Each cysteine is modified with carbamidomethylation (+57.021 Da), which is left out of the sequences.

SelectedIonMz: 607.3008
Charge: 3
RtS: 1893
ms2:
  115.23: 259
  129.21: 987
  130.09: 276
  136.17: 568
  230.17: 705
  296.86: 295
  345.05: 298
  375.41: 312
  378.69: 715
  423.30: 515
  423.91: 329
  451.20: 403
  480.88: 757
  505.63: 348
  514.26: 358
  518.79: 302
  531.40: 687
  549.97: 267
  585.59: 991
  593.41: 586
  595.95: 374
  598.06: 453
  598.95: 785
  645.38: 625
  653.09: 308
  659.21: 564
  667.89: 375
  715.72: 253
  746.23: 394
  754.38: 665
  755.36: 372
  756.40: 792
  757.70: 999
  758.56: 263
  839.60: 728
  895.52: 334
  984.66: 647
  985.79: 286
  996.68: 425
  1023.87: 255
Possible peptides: {"[Carbamyl]-VYYHHTGYPGGIKER": 0.35}
Measured neutral mass: 1818.881 Da
Ions assigned: {"757.70": "y13++", "756.40": "y7", "839.60": "y14++", "378.69": "y7++", "136.17": "immonium Y", "659.21": "y6", "115.23": "a1"}

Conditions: The sample was taken from Methylorubrum extorquens PA1. The sample: strain: PA1; material: bacterial cells. The enzyme used for digestion was trypsin. Peptides were fragmented with HCD and the spectra were recorded on Orbitrap Fusion. Expect fragment mass errors of up to 0.5 m/z.